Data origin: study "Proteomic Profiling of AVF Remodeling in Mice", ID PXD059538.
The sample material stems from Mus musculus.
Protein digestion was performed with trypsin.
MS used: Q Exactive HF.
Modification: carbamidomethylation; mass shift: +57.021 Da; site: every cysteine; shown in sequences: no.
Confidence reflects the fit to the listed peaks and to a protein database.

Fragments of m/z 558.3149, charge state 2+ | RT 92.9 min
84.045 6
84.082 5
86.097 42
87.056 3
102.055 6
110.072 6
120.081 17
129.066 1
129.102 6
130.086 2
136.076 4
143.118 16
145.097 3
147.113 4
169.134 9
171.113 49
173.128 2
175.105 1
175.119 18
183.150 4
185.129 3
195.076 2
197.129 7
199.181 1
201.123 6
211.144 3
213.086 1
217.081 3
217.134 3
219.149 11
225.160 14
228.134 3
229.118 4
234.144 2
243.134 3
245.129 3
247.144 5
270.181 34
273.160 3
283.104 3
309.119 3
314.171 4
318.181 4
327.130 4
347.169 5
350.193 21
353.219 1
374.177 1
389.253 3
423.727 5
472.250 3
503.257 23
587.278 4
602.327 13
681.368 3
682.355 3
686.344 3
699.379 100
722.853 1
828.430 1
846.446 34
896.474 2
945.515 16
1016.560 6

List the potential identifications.
1. VAVFPVGVGDR | 99%

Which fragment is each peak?
y1 (175.119); y3 (347.169); y5 (503.257); y6 (602.327); y7 (699.379); y7++ (350.193); y8 (846.446); y8++ (423.727); y9 (945.515); y10 (1016.560); b2 (171.113); b3 (270.181); y7-H2O (681.368); y7-NH3 (682.355); y8-H2O (828.430); a2 (143.118); internal PV-CO (169.134); internal PV (197.129); internal FP-CO (217.134); internal VF-CO (219.149); internal FP (245.129); internal VF (247.144); internal AVF (318.181); internal PVGV (353.219); immonium F (120.081)

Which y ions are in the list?
y1, y3, y5, y6, y7, y8, y9 and y10.

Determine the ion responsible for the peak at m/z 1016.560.
What appears at m/z 1016.560 is y10, namely the last 10 residues (AVFPVGVGDR), charge 1+.